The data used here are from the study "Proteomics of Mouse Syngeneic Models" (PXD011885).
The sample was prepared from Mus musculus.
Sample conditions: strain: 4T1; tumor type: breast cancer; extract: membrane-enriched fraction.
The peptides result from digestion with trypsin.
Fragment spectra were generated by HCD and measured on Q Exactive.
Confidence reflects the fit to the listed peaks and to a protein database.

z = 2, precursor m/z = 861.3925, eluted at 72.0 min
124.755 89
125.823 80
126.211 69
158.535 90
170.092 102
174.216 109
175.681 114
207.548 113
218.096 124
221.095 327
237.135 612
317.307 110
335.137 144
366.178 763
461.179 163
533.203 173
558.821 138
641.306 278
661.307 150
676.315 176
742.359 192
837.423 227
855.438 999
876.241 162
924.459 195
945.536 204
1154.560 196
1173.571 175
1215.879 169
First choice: VHEFQTLSTEGSANMA (confidence 0.90)
Modified residues: none | Formula: C72H112N20O27S | Mass error: -1.3 ppm | Share of listed intensity explained: 64% | Protein match: Ephrin type-A receptor 2 (Epha2, Q03145) | Location: 522-537
Matched peaks:
124.755 89 none
125.823 80 none
126.211 69 none
158.535 90 none
170.092 102 none
174.216 109 none
175.681 114 none
207.548 113 none
218.096 124 none
221.095 327 y2
237.135 612 b2
317.307 110 none
335.137 144 y3
366.178 763 b3
461.179 163 none
533.203 173 y6-NH3
558.821 138 none
641.306 278 b5
661.307 150 none
676.315 176 none
742.359 192 b6
837.423 227 b7-H2O
855.438 999 b7
876.241 162 none
924.459 195 b8-H2O
945.536 204 none
1154.560 196 b10-H2O
1173.571 175 none
1215.879 169 none